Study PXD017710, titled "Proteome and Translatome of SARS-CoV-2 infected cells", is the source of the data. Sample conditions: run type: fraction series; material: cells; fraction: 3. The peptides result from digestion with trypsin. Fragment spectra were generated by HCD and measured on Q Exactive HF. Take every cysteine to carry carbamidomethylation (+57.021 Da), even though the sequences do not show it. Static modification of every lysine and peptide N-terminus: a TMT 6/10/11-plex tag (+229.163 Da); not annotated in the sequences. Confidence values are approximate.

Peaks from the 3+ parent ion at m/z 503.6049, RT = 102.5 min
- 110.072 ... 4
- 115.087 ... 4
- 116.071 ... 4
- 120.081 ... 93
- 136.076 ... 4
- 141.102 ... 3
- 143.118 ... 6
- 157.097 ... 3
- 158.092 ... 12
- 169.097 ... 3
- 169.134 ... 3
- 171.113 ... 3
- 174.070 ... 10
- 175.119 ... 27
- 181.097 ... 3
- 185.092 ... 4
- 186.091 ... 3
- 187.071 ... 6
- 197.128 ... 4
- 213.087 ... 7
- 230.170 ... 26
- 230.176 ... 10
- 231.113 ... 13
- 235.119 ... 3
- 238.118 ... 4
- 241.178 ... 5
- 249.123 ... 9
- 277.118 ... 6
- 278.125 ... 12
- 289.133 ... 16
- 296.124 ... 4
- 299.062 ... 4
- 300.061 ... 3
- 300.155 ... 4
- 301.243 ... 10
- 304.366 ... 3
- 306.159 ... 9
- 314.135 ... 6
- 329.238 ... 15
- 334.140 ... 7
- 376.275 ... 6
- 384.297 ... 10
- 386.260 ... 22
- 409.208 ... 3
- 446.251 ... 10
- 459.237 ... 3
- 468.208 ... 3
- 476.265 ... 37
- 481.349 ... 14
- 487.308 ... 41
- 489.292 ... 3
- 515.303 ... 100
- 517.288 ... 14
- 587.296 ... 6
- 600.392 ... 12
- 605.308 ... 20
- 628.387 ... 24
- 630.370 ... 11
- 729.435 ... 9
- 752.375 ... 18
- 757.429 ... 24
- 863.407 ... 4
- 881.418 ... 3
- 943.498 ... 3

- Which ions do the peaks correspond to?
  y1 +R at 175.119; y2 +M at 306.159; y4 +GL at 476.265; y5 +E at 605.308; y6 +F at 752.375; y7 +E at 881.418; b1 +V at 329.238; b2 +G at 386.260; b3 +E at 515.303; b4 +I at 628.387; b5 +E at 757.429; y1-NH3 at 158.092; y2-NH3 at 289.133; y4-NH3 at 459.237; y5-H2O at 587.296; y7-H2O at 863.407; a1 at 301.243; a3 at 487.308; a4 at 600.392; a5 at 729.435; int(GL-CO) at 143.118; int(GL) at 171.113; int(GE) at 187.071; int(EF-CO) at 249.123; int(EF) at 277.118; int(GEI) at 300.155; int(FEG) at 334.140; immonium F at 120.081; whole tag at 230.170

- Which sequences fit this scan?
  * VGEIEFEGLMR | 0.99

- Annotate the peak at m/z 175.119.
  The ion observed at m/z 175.119 is y1. It represents the last residue (R), charge 1+.

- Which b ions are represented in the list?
  b1, b2, b3, b4 and b5.